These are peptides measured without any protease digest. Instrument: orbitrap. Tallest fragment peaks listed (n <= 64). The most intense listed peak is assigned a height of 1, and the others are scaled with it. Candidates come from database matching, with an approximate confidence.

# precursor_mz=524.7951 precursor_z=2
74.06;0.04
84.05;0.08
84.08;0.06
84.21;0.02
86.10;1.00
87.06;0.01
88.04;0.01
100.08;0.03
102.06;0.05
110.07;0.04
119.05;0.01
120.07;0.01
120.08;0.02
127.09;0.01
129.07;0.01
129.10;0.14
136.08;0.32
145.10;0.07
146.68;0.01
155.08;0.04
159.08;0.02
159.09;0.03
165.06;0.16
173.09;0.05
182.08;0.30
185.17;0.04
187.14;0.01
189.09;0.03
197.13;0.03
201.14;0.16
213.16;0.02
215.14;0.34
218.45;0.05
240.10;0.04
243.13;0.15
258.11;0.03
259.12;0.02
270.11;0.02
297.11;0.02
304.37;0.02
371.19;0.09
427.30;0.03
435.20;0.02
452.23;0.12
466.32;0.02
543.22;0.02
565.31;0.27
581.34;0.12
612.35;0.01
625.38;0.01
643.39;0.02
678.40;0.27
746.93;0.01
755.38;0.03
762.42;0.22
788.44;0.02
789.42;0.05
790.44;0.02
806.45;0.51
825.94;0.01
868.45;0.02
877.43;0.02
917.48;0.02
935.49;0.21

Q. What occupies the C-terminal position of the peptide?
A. Y, tyrosine.

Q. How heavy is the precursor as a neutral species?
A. In daltons, 1047.576, from (m/z − 1.00728) × 2.

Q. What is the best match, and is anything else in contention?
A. IEQIIRNY
How sure: secure

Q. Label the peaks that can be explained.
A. {"182.08": "y1", "452.23": "y3", "565.31": "y4", "678.40": "y5", "806.45": "y6", "935.49": "y7", "243.13": "b2", "371.19": "b3", "435.20": "y3-NH3", "789.42": "y6-NH3", "917.48": "y7-H2O", "215.14": "a2", "240.10": "internal EQ-H2O", "258.11": "internal EQ", "84.05": "imm E-H2O", "86.10": "imm L/I", "87.06": "imm N", "102.06": "imm E", "136.08": "imm Y"}

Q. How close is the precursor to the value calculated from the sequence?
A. The deviation from the calculated m/z of 524.7929 is +4.1 ppm.

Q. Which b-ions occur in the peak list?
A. b2 and b3.

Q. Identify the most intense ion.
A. The m/z 86.10 peak is imm L/I, meaning the immonium ion of leucine or isoleucine.